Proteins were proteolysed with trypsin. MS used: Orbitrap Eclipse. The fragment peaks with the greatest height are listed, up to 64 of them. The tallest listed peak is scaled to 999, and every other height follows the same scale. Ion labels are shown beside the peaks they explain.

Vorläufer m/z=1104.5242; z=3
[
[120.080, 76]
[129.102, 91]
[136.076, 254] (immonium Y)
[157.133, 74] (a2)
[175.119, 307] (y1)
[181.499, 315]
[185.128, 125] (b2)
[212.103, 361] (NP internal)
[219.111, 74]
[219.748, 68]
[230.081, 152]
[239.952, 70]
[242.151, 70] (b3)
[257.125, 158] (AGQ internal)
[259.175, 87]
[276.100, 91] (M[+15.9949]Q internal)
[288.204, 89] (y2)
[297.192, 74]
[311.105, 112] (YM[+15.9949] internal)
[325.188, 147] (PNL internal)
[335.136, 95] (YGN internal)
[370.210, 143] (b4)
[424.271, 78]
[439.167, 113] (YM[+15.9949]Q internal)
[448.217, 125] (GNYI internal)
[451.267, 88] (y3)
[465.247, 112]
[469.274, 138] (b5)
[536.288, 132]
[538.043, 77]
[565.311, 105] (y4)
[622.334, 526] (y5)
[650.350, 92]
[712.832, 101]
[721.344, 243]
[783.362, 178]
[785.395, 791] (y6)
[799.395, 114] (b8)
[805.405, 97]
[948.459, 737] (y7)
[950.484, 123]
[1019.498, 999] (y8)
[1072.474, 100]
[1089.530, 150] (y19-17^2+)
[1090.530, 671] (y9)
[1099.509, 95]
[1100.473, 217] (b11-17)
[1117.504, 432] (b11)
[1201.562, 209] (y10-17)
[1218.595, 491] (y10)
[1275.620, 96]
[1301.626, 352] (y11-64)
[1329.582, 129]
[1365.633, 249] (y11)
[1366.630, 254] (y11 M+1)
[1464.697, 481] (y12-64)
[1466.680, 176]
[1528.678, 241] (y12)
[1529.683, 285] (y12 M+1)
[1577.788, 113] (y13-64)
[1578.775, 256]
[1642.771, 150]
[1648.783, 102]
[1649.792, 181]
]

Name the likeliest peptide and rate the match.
{"LAGQVNSEM[+15.9949]GNPNLGTALYM[+15.9949]QAAYYGNYIR": 0.99}

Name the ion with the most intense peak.
m/z 1019.498 is identified as y8, representing the last 8 residues (AYYGNYIR), charge 1+.

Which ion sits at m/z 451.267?
The ion y3 accounts for m/z 451.267: the last 3 residues (YIR), charge 1+.